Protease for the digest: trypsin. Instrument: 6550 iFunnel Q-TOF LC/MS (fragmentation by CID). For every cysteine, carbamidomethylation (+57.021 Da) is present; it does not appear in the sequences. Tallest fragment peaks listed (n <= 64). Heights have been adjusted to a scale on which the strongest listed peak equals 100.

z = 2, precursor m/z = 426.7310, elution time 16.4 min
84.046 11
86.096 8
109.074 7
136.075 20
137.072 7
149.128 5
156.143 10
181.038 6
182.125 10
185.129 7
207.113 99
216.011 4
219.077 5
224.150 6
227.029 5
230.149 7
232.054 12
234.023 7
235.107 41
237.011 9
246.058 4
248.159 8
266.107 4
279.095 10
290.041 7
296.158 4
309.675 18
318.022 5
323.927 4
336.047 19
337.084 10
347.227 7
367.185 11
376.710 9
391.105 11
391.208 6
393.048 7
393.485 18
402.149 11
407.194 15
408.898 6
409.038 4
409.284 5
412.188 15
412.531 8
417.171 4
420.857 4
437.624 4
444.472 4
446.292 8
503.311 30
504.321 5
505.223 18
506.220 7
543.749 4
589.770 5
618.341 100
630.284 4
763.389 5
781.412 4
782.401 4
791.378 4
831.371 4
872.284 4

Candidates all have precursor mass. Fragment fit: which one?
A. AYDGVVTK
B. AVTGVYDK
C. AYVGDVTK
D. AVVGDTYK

A
Match counts for b and y ions: 10 for A, 2 for B, 8 for C and 2 for D.

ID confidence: 0.90
Fragment ions: 248.159: y2+, 347.227: y3+, 446.292: y4+, 503.311: y5+, 618.341: y6+, 309.675: y6++, 781.412: y7+, 391.208: y7++, 235.107: b2+, 506.220: b5+, 230.149: y2-H2O+, 763.389: y7-H2O+, 207.113: a2+, 279.095: int. YD, 136.075: imm Y